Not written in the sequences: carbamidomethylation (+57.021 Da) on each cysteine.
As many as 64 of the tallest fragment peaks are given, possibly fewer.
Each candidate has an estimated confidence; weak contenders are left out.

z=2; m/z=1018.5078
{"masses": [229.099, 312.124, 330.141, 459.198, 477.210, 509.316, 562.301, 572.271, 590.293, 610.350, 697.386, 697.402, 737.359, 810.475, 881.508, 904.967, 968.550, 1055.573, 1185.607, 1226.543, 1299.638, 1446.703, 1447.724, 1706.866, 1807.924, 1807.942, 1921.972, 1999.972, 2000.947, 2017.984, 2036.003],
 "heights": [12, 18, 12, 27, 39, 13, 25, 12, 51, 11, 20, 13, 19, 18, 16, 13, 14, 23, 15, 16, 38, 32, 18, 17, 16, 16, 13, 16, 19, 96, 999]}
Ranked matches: {"NNTFIFDESSALSTFSKK": "very strong, 99%"}
Mods: none
Molecular formula: C91H138N22O31
Bond coverage: 13 of 17
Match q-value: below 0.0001
Order taken from the database: D7-E8, F15-K18
Ions assigned:
precursor+: 2036.003
b5+: 590.293
b4+: 477.210
y12+: 1299.638
y13+: 1446.703
b4-H2O+: 459.198
a5+: 562.301
y10+: 1055.573
y6+: 697.386
b6+: 737.359
y7+: 810.475
y15+: 1706.866
y16+: 1807.924
y8+: 881.508
b11+: 1226.543
y9+: 968.550
y17+: 1921.972
y4+: 509.316
b3+: 330.141
y5+: 610.350

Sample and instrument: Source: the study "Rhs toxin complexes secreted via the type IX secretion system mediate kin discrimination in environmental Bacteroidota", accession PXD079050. The sample derives from Chryseobacterium nematophagum. The sample: material: culture supernatant (secreted proteins); time: overnight culture; extract: TCA precipitation. Cleaved with trypsin. Measurements were performed with timsTOF HT as the instrument.